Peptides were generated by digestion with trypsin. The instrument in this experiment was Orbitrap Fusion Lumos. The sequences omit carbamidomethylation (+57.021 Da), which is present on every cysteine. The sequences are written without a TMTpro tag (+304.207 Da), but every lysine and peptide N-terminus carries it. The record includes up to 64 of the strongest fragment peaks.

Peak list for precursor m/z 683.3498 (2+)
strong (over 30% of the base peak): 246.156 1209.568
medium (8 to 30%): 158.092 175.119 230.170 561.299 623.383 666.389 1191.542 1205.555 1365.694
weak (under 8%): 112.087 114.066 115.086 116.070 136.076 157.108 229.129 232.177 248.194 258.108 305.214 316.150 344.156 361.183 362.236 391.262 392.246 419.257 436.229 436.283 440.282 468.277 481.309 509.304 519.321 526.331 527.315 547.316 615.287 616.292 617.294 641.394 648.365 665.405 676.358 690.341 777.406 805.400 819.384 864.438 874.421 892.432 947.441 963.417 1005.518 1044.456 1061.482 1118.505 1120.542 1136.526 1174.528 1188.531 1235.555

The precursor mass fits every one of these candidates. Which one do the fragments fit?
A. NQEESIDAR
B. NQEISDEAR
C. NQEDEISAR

Option A, NQEESIDAR.

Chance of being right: 99%
Matched peaks: y2 (246.156), y1 (175.119), precursor (1365.694), y5 (561.299), y1-NH3 (158.092), b7 (1120.542), y6 (690.341), b3 (676.358), y2-NH3 (229.129), b4 (805.400), intact tag (305.214), b5 (892.432), b1 (419.257), b2 (547.316), y3-NH3 (344.156), y3 (361.183), b5-H2O (874.421), y8 (947.441), immonium R-NH3 (112.087), y7 (819.384), a3 (648.365), a1 (391.262), int. QE (258.108), a5 (864.438), b6 (1005.518), int. SID (316.150), y1-H2O (157.108), a2 (519.321), a4 (777.406)